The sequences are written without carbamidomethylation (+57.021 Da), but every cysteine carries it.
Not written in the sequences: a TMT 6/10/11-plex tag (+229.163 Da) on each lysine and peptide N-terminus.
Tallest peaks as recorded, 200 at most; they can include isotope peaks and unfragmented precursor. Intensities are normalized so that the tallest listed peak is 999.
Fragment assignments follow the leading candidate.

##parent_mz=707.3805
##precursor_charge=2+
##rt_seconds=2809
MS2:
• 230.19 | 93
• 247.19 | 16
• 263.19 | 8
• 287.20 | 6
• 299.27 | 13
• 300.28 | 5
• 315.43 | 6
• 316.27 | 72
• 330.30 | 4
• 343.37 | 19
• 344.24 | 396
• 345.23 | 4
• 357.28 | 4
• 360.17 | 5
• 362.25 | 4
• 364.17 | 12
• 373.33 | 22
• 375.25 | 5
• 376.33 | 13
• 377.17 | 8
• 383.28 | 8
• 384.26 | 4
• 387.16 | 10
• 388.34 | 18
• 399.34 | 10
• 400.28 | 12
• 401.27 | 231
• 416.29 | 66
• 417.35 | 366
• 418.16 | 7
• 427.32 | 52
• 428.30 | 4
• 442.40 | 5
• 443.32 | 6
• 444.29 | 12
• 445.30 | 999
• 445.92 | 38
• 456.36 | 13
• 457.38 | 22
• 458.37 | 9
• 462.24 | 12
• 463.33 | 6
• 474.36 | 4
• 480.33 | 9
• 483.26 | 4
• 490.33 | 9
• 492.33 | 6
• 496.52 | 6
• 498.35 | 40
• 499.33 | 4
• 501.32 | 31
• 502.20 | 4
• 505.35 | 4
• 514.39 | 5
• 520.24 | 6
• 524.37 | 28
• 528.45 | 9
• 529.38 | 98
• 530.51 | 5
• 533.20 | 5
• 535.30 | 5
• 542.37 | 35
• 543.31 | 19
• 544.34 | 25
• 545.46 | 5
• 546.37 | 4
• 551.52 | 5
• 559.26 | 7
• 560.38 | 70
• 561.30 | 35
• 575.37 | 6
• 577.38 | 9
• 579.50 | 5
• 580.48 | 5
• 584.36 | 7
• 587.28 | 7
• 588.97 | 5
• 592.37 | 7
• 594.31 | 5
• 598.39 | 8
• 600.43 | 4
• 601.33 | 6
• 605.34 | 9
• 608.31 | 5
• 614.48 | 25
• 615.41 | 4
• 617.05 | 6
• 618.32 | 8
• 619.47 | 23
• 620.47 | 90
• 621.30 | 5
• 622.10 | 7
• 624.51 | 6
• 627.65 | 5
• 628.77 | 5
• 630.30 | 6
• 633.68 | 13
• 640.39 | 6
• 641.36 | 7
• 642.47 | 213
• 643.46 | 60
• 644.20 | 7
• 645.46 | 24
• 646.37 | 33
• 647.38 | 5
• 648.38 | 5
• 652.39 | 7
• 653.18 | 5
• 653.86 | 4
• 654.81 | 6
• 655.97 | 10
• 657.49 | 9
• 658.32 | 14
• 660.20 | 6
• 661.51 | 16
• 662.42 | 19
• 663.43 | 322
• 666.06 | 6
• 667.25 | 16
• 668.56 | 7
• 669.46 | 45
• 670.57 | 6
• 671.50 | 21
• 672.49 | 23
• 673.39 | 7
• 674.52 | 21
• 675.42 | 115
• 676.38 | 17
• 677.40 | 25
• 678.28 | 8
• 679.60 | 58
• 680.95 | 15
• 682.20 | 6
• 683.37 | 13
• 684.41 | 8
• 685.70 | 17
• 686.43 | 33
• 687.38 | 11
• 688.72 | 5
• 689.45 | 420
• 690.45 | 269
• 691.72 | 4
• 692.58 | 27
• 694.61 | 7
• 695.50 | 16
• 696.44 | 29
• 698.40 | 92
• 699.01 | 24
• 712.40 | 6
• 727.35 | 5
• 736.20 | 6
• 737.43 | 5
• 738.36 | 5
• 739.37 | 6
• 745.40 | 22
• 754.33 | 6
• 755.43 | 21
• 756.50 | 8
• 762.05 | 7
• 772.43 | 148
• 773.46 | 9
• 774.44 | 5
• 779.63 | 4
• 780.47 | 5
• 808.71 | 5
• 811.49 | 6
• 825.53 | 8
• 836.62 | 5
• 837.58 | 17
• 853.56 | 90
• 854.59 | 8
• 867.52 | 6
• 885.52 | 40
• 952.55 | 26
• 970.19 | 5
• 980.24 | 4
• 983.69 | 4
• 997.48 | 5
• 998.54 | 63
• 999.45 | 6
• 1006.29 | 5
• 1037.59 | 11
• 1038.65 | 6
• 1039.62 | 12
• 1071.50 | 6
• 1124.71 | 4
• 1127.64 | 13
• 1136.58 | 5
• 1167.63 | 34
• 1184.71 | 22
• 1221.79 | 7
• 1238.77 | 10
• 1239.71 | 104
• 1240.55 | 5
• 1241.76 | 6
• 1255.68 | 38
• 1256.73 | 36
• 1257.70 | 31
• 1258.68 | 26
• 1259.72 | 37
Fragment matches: y6 = 675.42, y7 +P = 772.43, y8 +L = 885.52, y9 +L = 998.54, b2 +GE = 416.29, b3 +L = 529.38, b4 +L = 642.47, b6 +PN = 853.56, b10 = 1239.71, y5-NH3 = 544.34, y7-NH3 = 755.43, a3 = 501.32, a4 = 614.48, prec-H2O(2+) = 698.40, b3 iso1 = 530.51, y5-NH3 iso1 = 545.46, b4 iso1 = 643.46, y6 iso1 = 676.38, y7-NH3 iso1 = 756.50, y7 iso1 = 773.46, b6 iso1 = 854.59, y9 iso1 = 999.45, b10 iso1 = 1240.55
Possible identities:
1. GELLPNPSSDR (99%)
Modified residues: only the fixed ones | Molecular formula: C57[13C]4H101N16[15N]O21 | Share of listed intensity explained: 19% | Bond coverage: 6 of 10 | From protein: Protein TASOR 2 (TASOR2, Q5VWN6)

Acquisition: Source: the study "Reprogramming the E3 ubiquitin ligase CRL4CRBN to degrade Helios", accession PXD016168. The sample was prepared from Homo sapiens. Experimental condition: run type: fraction series; strain: Jurkat; material: cells; health: T-cell acute lymphoblastic leukemia cell line; time: 4 hours; tmt channels: vehicle (DMSO) x3, ALV1 1 µM, ALV2 1 µM; fraction: 11. The peptides result from digestion with trypsin. Precursors were fragmented using CID; instrument: Orbitrap Fusion Lumos. MS2 resolution: low (0.5 m/z tolerance).